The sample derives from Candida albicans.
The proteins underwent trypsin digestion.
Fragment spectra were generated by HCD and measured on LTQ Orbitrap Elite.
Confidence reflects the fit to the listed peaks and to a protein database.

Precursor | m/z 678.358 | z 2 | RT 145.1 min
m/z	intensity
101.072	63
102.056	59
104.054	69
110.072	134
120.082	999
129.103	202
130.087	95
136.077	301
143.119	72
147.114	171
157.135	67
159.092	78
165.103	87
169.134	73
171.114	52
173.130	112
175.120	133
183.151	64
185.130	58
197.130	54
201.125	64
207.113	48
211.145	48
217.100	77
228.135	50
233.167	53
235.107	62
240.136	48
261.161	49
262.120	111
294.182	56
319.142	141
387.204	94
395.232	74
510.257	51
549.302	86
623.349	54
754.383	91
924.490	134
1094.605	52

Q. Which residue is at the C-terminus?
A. It is lysine (K).

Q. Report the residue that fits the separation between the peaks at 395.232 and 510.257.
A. A gap of 115.025 fits aspartate (D), residue mass 115.027.

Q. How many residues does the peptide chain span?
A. 12 residues in total.

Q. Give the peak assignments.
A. 147.114 y1; 294.182 y2; 395.232 y3; 510.257 y4; 623.349 y5; 754.383 y6; 924.490 y8; 1094.605 y10; 262.120 b2; 319.142 b3; 129.103 y1-H2O; 130.087 y1-NH3; 143.119 int(GL-CO); 171.114 int(GL); 228.135 int(GLG); 104.054 M immonium; 120.082 F immonium

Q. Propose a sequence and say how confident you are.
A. FNGLGIMLDTFK
How sure: firm

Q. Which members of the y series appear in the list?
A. y1, y2, y3, y4, y5, y6, y8 and y10.